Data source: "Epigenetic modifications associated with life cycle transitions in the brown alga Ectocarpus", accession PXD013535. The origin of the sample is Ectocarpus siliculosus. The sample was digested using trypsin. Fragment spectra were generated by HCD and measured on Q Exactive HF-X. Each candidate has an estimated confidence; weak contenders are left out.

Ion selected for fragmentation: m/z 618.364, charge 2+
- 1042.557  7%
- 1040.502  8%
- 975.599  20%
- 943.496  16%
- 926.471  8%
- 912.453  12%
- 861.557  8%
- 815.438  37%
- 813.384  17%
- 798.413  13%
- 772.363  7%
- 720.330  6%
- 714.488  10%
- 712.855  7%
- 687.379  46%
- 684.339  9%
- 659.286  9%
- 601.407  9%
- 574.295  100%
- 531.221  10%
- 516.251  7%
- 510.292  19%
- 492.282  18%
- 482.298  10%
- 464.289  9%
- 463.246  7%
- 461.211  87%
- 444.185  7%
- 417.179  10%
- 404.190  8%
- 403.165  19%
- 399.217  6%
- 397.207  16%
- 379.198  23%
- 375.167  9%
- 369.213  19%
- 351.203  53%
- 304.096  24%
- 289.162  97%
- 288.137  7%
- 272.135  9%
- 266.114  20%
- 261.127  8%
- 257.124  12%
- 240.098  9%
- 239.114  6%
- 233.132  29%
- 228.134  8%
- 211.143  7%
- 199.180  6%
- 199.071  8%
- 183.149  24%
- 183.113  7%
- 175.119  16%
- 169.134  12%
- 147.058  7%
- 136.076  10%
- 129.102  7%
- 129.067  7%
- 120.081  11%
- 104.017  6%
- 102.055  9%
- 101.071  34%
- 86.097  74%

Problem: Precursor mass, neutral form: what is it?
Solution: 1234.713 Da; that is (m/z − 1.00728) times 2.

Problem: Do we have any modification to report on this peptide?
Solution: Yes, the peptide has oxidation on M1.

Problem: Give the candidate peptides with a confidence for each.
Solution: M[Oxidation]INFLLLISR, probability 99%

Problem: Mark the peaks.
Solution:
| m/z | ion |
|---|---|
| 175.119 | y1 |
| 601.407 | y5 |
| 714.488 | y6 |
| 861.557 | y7 |
| 975.599 | y8 |
| 261.127 | b2 |
| 375.167 | b3 |
| 233.132 | a2 |
| 86.097 | immonium L/I |
| 120.081 | immonium F |